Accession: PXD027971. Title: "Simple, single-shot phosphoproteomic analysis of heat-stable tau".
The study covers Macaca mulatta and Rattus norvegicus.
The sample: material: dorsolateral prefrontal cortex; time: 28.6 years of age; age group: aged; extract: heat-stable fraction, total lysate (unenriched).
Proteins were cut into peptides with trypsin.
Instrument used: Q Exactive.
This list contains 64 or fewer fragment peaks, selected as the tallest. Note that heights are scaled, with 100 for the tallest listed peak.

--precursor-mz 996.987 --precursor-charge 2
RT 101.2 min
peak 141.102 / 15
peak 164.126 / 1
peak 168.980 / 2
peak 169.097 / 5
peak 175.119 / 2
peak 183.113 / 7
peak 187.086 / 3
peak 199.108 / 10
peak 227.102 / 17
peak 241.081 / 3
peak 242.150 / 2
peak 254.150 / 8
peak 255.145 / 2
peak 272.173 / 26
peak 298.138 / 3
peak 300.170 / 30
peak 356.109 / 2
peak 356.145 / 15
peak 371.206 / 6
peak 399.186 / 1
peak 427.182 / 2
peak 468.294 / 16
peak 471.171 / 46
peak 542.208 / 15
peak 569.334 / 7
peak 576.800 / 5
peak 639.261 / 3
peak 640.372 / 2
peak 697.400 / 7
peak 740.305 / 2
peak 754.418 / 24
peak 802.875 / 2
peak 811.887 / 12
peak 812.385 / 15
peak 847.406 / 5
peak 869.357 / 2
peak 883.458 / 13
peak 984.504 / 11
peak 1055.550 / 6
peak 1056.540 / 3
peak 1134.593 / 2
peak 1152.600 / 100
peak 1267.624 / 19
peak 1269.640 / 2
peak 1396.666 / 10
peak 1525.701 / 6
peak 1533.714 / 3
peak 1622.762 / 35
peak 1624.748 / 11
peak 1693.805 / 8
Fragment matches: 175.119 (y1 +R); 272.173 (y2 +P); 468.294 (y4 +PV); 569.334 (y5 +T); 640.372 (y6 +A); 697.400 (y7 +G); 754.418 (y8 +G); 883.458 (y9 +E); 984.504 (y10 +T); 1055.550 (y11 +A); 1152.600 (y12 +P); 576.800 (y12^2); 1267.624 (y13 +D); 1396.666 (y14 +E); 811.887 (y16^2 +PE); 1693.805 (y17 +A); 847.406 (y17^2); 300.170 (b2 +LW); 371.206 (b3 +A); 1525.701 (b15); 255.145 (y2-17); 1134.593 (y12-18); 802.875 (y16-18^2); 141.102 (int(AP-28)); 169.097 (int(AP)); 199.108 (int(TP)); 227.102 (int(PE)); 298.138 (int(APE)); 356.145 (int(PEE)); 399.186 (int(PATE)); 427.182 (int(APEE)); 471.171 (int(PEED)); 639.261 (int(PEEDPA)); 812.385 (y16^2 isotope)
Candidate sequences: {"LWAPEEDPATEGGATPVPR": 0.99}
Elemental formula: C88H133N23O30 | Theoretical neutral mass: 1991.9589 Da | Bond coverage: 15 of 18 | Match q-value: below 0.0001